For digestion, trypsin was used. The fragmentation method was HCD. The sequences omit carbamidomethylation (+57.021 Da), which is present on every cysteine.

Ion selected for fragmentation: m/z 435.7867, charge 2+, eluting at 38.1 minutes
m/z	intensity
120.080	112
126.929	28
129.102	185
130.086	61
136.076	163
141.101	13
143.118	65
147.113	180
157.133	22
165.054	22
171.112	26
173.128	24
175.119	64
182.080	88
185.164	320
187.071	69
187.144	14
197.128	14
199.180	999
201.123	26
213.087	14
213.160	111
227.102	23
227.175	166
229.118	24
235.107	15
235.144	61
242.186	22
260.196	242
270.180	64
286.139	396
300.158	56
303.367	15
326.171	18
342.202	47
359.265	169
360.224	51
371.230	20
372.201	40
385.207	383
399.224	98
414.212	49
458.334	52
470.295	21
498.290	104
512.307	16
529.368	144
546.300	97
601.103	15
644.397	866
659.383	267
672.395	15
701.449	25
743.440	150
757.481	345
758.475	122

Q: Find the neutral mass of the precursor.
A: The neutral mass is 869.559 Da, from (m/z − 1.00728) × 2.

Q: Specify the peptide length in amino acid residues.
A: 8 residues in total.

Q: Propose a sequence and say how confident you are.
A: LLDAVVIK [99%]

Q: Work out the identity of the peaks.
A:
| m/z | ion |
|---|---|
| 199.180 | a2 |
| 644.397 | y6 |
| 286.139 | internal DAV |
| 385.207 | internal DAVV |
| 757.481 | y7 |
| 185.164 | internal VI-28 |
| 260.196 | y2 |
| 129.102 | y1-18 |
| 147.113 | y1 |
| 359.265 | y3 |
| 227.175 | b2 |
| 529.368 | y5 |
| 213.160 | internal VI |
| 399.224 | internal LDAV |
| 187.071 | internal DA |
| 143.118 | internal AV-28 |
| 270.180 | internal AVV |
| 130.086 | y1-17 |
| 458.334 | y4 |
| 342.202 | b3 |
| 171.112 | internal AV |
| 201.123 | internal LD-28 |
| 229.118 | internal LD |
| 242.186 | y2-18 |
| 512.307 | b5 |